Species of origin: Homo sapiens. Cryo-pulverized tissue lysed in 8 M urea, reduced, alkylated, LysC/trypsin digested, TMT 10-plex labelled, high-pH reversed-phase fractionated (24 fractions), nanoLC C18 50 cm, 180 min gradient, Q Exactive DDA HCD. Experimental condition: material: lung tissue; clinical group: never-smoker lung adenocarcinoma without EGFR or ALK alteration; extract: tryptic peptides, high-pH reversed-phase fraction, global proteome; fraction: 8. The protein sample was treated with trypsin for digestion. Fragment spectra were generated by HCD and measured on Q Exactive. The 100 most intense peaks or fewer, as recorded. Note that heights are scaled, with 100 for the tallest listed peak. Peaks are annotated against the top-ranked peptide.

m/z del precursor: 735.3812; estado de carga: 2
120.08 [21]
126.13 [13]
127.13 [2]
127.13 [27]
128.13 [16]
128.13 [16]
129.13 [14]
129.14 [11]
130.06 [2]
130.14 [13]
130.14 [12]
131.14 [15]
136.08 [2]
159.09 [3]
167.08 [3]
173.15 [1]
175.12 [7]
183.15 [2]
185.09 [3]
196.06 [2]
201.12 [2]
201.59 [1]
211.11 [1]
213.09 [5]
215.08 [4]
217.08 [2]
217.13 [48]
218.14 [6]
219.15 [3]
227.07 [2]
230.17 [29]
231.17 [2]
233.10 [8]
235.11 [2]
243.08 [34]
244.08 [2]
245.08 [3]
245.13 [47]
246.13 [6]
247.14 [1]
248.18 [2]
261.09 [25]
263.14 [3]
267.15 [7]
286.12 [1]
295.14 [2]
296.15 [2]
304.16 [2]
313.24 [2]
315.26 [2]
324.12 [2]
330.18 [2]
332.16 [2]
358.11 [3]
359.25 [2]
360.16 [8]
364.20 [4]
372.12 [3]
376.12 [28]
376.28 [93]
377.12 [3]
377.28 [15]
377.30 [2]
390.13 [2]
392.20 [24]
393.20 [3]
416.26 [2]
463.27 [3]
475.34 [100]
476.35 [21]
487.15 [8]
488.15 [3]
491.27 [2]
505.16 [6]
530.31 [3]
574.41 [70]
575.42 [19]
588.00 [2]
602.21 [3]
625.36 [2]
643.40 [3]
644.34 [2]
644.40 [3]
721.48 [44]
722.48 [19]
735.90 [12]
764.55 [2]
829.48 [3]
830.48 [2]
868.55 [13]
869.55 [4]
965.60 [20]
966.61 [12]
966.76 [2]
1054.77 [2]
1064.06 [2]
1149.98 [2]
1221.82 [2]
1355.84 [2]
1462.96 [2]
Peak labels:
376.28	y1
475.34	y2
574.41	y3
721.48	y4
868.55	y5
965.60	y6
261.09	b2
390.13	b3
505.16	b4
602.21	b5
359.25	y1-NH3
243.08	b2-H2O
372.12	b3-H2O
487.15	b4-H2O
233.10	a2
185.09	internal DP-CO
213.09	internal DP
217.08	internal ED-CO
217.13	internal PF-CO
219.15	internal FV-CO
227.07	internal ED-H2O
245.08	internal ED
245.13	internal PF
247.14	internal FV
267.15	internal FF-CO
295.14	internal FF
358.11	internal MED-H2O
360.16	internal DPF
376.12	internal MED
392.20	internal PFF
491.27	internal PFFV
120.08	immonium F
230.17	intact tag
126.13	reporter ion
127.13	reporter ion
127.13	reporter ion
128.13	reporter ion
128.13	reporter ion
129.13	reporter ion
129.14	reporter ion
130.14	reporter ion
130.14	reporter ion
131.14	reporter ion
218.14	internal PF-CO M+1
231.17	intact tag M+1
244.08	b2-H2O M+1
246.13	internal PF M+1
377.12	internal MED M+1
377.28	y1 M+1
393.20	internal PFF M+1
476.35	y2 M+1
488.15	b4-H2O M+1
575.42	y3 M+1
722.48	y4 M+1
869.55	y5 M+1
966.61	y6 M+1
First choice: (+42.01)-SMEDPFFVVK(+229.16) (confident, 99%)
Mods: acetylation on the N-terminus and a TMT 6/10/11-plex tag on K10
Molecular formula: C66[13C]4H105N12[15N]O19S
Bonds covered: 8 of 9
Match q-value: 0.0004
Source protein: Syntaxin-6 (STX6, O43752)
Order not fixed by the main ion series: S1-M2